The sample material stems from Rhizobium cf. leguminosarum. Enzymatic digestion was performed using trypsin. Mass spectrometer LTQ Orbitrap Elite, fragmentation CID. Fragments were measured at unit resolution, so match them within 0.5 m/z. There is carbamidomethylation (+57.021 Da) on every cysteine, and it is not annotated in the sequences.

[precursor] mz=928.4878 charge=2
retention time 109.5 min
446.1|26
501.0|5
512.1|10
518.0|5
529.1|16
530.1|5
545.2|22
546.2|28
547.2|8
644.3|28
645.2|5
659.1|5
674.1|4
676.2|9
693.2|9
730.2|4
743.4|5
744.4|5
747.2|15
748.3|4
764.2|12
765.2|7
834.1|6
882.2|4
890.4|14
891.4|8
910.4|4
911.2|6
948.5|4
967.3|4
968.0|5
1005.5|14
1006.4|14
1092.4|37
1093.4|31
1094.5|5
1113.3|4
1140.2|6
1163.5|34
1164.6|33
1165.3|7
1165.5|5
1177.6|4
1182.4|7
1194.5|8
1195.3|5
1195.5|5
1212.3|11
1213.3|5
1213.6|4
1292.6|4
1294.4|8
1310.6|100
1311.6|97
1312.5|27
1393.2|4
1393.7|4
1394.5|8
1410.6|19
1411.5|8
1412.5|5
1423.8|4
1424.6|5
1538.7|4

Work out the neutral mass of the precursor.
It is 1854.961 Da, since (m/z − 1.00728) × 2 gives that value.

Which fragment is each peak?
446.1 → y4
545.2 → y5
644.3 → y6
743.4 → y7
890.4 → y8
1005.5 → y9
1092.4 → y10
1163.5 → y11
1310.6 → y12
546.2 → b5
693.2 → b6
764.2 → b7
1113.3 → b10
1212.3 → b11
1410.6 → b13
1292.6 → y12-H2O
529.1 → b5-NH3
676.2 → b6-NH3
747.2 → b7-NH3
1194.5 → b11-H2O
1294.4 → b12-NH3
530.1 → b5-NH3 isotope
547.2 → b5 isotope
645.2 → y6 isotope
748.3 → b7-NH3 isotope
765.2 → b7 isotope
891.4 → y8 isotope
1093.4 → y10 isotope
1213.3 → b11 isotope
1411.5 → b13 isotope

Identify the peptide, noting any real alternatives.
GFNNIFASDFVVVSLAR
ID confidence: very high

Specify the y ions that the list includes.
y4, y5, y6, y7, y8, y9, y10, y11 and y12.